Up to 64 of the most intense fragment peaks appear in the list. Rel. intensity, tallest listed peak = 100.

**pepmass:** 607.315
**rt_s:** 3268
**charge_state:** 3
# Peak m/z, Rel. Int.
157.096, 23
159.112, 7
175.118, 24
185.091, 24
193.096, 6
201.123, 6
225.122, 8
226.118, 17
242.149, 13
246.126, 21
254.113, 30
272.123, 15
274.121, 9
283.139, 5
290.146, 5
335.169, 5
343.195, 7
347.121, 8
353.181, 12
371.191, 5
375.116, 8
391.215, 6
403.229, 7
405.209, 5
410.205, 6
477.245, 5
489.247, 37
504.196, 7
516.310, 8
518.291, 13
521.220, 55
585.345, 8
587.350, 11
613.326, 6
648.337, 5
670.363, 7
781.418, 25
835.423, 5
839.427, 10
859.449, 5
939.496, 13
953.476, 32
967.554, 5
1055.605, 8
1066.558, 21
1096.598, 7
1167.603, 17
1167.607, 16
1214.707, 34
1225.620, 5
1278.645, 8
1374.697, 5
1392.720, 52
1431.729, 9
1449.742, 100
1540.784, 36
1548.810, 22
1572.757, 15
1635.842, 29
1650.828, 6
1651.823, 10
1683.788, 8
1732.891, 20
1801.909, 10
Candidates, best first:
* SPSVGPQTLGDH[Carbamidomethyl]AILDR - 0.75
Neutral mass: 1818.923 Da
Peak identities: 157.096: a(2) | 175.118: y(1) | 185.091: b(2) | 226.118: internal-PQ | 254.113: b(3)-H2O | 272.123: b(3) | 283.139: internal-GPQ | 290.146: y(2) | 343.195: a(4) | 353.181: b(4)-H2O | 371.191: b(4) | 391.215: y(6)(2+) | 403.229: y(3) | 410.205: b(5)-H2O | 477.245: y(8)(2+) | 516.310: y(4) | 587.350: y(5) | 648.337: y(11)(2+) | 953.476: y(8) | 1066.558: y(9) | 1167.607: y(10) | 1278.645: y(11)-NH3 | 1374.697: y(12)-H2O | 1392.720: y(12) | 1431.729: y(13)-H2O | 1449.742: y(13) | 1548.810: y(14) | 1635.842: y(15) | 1732.891: y(16)

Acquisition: The sample was obtained from Arabidopsis thaliana. Proteins were cut into peptides with trypsin. Fragmented by HCD.